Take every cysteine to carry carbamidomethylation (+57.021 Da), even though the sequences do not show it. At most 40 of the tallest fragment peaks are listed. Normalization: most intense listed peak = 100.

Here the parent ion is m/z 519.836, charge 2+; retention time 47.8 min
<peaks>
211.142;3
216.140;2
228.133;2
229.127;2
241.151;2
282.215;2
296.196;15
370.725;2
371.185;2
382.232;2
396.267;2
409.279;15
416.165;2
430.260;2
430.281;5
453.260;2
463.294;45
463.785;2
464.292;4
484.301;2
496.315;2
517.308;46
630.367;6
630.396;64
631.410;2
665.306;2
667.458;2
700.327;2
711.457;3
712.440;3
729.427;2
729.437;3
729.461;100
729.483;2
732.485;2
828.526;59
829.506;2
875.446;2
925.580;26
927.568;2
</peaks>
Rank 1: IPVVLSIAAR [0.99]
Elemental formula: C48H87N13O12 | Calculated mass: 1037.6597 Da | Bond coverage: 6 of 9 | Order not fixed by the main ion series: I7-R10
Peak annotations:
430.281	y4
517.308	y5 +S
630.396	y6 +L
729.461	y7 +V
828.526	y8 +V
925.580	y9 +P
463.294	y9(2+)
211.142	b2 +IP
409.279	b4 +VV
229.127	y2-NH3
711.457	y7-H2O
712.440	y7-NH3
282.215	a3
296.196	int. PVV
496.315	int. PVVLS

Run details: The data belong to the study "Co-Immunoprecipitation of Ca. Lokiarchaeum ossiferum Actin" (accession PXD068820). Origin (species): Candidatus Lokiarchaeum ossiferum. enzyme=trypsin. Instrument used: timsTOF HT.